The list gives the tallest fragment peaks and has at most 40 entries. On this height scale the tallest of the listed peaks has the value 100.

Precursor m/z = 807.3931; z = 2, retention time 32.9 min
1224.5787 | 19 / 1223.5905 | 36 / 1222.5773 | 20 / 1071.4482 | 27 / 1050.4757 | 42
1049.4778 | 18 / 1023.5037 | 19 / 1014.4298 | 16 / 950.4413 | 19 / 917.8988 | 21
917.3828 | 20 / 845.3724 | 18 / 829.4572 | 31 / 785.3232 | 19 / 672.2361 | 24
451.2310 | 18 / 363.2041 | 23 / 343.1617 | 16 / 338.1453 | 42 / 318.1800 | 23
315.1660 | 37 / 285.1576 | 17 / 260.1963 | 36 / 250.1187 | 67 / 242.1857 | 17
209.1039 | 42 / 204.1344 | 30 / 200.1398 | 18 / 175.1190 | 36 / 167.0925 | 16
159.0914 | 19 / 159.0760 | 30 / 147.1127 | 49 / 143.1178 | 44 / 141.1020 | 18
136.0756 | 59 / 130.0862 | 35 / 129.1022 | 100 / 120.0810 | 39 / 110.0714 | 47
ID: C(cam)TTDH(cam)ISAAGPWLK
Match probability: 15%
Other possibilities: C(cam)TTD(cam)HISAAGPWLK (confidence 10%); (cam)-C(cam)TTDHISAAGPWLK (confidence 10%)
Positional isomers that this scan does not fully resolve.
Neutral mass: 1612.772 Da
Peak labels for the first candidate: 129.1022 [y1-H2O] | 147.1127 [y1] | 110.0714 [H immonium] | 260.1963 [y2] | 130.0862 [y1-NH3] | 829.4572 [y8] | 1071.4482 [b10] | 672.2361 [b5] | 363.2041 [y7-NH3^2] | 159.0914 [W immonium] | 785.3232 [b6] | 242.1857 [y2-H2O] | 1014.4298 [b9]

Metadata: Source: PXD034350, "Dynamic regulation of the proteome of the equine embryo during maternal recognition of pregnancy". The specimen is from Equus caballus. The digesting enzyme was trypsin. Run on Q Exactive HF, fragmented with HCD.